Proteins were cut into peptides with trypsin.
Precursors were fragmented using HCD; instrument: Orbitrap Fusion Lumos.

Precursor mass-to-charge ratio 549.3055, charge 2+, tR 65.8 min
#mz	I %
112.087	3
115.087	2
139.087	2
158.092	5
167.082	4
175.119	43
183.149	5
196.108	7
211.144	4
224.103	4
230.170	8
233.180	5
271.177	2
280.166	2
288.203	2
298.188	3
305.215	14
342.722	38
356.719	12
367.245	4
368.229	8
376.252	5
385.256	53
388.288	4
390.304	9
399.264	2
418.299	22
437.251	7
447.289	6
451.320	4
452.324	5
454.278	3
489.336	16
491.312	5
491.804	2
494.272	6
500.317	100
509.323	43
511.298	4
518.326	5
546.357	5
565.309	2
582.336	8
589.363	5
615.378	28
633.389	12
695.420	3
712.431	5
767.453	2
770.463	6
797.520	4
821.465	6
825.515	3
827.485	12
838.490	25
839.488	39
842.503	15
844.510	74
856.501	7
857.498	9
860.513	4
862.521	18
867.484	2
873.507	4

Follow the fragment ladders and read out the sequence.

The precursor, m/z 549.3055 with charge state 2+, has neutral mass 1096.596 Da.

In the y series, reading runs from the C-terminus and begins at water plus a proton (19.018):
y1 175.119: +156.101 = R
y2 288.203: +113.084 = L/I
y3 385.256: +97.053 = P
Remainder from the last y ion to MH+: 712.35 = a gap of unknown composition

Stepping through the b ions from the N-terminus, beginning from a proton (1.007):
b1 418.299: +417.292 = L/I with the terminal +304.21
b2 489.336: +71.037 = A
b3 546.357: +57.021 = G

Across the two ladders, b 546.357 to the complement of y 385.256: 167.00 = S(+79.97)

Matched to [+304.2071]-LAGS[+79.9663]PIR, 1096.597 Da calc. The steps do not tell L from I, so the letters chosen there are not shown by the ladders.

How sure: 99%
Fragment annotation:
500.317 p-H3PO4^2
385.256 y3
175.119 y1
615.378 b4-H3PO4
418.299 b1
489.336 b2
305.215 intact tag
390.304 a1
582.336 y6-H3PO4
368.229 y3-NH3
546.357 b3
712.431 b5-H3PO4
183.149 internal PI-CO
158.092 y1-NH3
367.245 y3-H2O
511.298 y5-H3PO4
211.144 internal PI
454.278 y4-H3PO4
825.515 b6-H3PO4
112.087 immonium R-NH3
271.177 y2-NH3
288.203 y2